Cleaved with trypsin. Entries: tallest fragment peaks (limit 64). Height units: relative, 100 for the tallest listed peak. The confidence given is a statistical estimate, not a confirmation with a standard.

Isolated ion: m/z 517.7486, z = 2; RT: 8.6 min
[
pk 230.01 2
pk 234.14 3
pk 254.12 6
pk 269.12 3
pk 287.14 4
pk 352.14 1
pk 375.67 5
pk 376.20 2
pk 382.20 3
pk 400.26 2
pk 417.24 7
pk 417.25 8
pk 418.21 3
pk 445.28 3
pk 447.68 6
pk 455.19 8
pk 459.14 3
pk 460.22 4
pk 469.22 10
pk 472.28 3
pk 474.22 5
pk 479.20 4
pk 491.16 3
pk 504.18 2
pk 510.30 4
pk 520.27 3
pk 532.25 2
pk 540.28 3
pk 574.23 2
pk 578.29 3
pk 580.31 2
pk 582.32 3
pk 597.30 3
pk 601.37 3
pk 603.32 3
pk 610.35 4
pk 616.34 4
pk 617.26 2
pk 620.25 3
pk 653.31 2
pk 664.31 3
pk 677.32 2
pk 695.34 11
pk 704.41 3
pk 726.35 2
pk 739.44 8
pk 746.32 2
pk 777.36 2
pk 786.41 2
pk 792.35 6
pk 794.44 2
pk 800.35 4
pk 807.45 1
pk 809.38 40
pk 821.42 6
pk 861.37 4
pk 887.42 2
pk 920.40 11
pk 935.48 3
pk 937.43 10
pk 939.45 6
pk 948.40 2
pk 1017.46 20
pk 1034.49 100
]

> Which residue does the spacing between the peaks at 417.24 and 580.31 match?
A residue mass of 163.06, that of tyrosine (Y), matches the observed gap of 163.07.

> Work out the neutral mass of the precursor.
(m/z − 1.00728) × 2 = 1033.483 Da.

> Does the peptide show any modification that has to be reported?
No modifications to list.

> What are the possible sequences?
PQNDYIER, probability 99%

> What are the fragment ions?
287.14 y2-NH3
417.24 y3
455.19 b4
460.22 y7-H2O++
469.22 y7++
580.31 y4
677.32 y5-H2O
695.34 y5
792.35 y6-NH3
809.38 y6
920.40 y7-NH3
937.43 y7
1034.49 precursor

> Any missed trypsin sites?
Missed sites: 0.

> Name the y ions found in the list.
y3, y4, y5, y6 and y7.

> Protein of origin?
Ribosome biogenesis protein NSA2 (NSA2, P40078), residues 2 to 9.

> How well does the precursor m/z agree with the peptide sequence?
Against the calculated m/z of 517.7487, the error is -0.2 ppm.